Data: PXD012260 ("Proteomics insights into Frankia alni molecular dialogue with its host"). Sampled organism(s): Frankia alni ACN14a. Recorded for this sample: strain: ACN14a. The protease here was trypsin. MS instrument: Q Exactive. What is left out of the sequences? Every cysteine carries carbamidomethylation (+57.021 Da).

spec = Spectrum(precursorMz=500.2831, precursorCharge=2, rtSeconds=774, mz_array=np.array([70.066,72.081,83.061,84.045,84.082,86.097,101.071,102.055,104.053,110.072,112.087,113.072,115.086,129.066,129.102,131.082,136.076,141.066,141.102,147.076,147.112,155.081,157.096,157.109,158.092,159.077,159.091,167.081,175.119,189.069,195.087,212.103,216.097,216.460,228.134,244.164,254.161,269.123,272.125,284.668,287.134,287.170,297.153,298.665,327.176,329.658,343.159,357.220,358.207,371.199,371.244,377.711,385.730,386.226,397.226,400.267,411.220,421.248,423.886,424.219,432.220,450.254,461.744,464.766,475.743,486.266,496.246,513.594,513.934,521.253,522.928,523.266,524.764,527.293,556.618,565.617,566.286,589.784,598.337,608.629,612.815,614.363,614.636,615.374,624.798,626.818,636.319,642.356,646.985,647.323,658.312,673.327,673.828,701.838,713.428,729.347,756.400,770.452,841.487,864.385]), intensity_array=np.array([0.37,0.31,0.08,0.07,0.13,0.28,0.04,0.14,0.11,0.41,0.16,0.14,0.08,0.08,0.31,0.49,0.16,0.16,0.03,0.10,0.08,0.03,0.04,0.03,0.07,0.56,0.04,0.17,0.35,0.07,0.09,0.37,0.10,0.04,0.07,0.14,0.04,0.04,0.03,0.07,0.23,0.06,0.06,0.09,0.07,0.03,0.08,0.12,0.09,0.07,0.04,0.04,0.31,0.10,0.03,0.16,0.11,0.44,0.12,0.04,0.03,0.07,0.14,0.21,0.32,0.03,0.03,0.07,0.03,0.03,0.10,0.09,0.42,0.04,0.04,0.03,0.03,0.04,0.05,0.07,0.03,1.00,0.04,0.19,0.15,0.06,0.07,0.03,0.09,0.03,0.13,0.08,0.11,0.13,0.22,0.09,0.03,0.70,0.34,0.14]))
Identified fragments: y1 (147.11), y2 (244.16), y3 (400.27), y5 (614.36), y6 (713.43), y6 2+ (357.22), y7 (770.45), y7 2+ (385.73), y8 (841.49), y8 2+ (421.25), y9 2+ (464.77), b2 (159.08), b4 (287.13), b8 (756.40), y1-H2O (129.10), b2-H2O (141.07), b3-H2O (212.10), b4-H2O (269.12), a2 (131.08), int AG-CO (101.07), int AG (129.07), int GV (157.10), int SAG (216.10), int AGV (228.13), int RP (254.16), int GVD (272.13), int AGVD (343.16), imm. P (70.07), imm. V (72.08), imm. K-NH3 (84.08), imm. R-NH3 (112.09)
Best candidate: ASAGVDVRPK
Posterior probability: 99%
Modifications: none; Theoretical neutral mass: 998.5509 Da; Mass error: +0.8 ppm; Bonds covered: 8 of 9; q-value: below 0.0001; From protein: Succinyl-diaminopimelate desuccinylase (dapE-like, Q0RGT7); Position in protein: 310-319